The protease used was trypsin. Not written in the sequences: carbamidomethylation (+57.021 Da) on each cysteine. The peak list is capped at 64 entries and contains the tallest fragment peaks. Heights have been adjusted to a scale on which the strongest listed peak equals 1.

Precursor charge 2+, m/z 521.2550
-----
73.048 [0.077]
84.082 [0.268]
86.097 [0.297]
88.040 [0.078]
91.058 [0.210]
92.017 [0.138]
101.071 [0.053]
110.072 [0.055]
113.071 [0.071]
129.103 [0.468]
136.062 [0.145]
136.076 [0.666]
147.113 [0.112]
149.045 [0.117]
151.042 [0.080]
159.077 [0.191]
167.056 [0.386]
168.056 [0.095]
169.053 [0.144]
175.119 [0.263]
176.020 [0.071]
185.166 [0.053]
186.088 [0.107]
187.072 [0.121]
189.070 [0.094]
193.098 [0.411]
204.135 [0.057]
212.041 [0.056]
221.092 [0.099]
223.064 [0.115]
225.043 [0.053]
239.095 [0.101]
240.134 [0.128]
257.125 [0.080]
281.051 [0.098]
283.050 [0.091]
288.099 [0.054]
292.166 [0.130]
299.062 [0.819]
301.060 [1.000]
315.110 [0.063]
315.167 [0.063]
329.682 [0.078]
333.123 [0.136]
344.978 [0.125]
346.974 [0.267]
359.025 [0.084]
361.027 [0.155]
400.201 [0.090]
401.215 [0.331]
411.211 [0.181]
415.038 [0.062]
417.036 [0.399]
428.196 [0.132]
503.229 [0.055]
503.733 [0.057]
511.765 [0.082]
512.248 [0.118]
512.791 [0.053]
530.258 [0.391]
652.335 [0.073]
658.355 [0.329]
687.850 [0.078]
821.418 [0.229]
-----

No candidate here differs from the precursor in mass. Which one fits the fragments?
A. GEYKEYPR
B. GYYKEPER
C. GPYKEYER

Option B, GYYKEPER.

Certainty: 99%
Annotation:
175.119  y1
401.215  y3
530.258  y4
658.355  y5
329.682  y5^2+
821.418  y6
411.211  y6^2+
221.092  b2
512.248  b4
193.098  a2
84.082  immonium K-17
136.076  immonium Y